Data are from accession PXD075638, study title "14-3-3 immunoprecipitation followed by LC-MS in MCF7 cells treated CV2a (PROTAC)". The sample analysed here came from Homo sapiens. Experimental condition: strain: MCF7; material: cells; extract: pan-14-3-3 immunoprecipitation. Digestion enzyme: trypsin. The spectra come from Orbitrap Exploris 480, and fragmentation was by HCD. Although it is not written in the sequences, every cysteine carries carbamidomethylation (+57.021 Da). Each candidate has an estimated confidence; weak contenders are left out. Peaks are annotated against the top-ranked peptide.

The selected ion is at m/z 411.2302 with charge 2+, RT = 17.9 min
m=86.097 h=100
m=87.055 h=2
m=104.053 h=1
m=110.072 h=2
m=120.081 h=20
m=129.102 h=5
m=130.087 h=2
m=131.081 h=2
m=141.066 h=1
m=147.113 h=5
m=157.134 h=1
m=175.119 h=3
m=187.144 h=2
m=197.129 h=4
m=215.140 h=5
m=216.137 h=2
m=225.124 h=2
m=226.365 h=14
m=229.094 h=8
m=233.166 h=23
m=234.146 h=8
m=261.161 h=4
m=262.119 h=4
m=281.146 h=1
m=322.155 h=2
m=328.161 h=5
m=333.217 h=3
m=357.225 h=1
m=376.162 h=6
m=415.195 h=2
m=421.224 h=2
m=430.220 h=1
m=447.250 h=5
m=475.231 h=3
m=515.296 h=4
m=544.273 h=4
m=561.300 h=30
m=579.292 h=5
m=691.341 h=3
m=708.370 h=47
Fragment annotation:
ion	m/z
y1 +K	147.11
y2 +S	234.15
y3 +V	333.22
y5 +NN	561.30
y6 +F	708.37
b2 +IF	261.16
y1-H2O	129.10
y1-NH3	130.09
y2-H2O	216.14
y5-NH3	544.27
y6-NH3	691.34
a2	233.17
internal NN	229.09
internal FN	262.12
internal NNV	328.16
internal FNN	376.16
internal NNVS	415.20
internal FNNV	475.23
Imm-L/I	86.10
Imm-N	87.06
Imm-F	120.08
Sequence: IFNNVSK (0.99)
Error: +1.9 ppm; Share of listed intensity explained: 83%; Protein: Protein furry homolog-like (FRYL, O94915); Organism: Homo sapiens; Order not fixed by the main ion series: none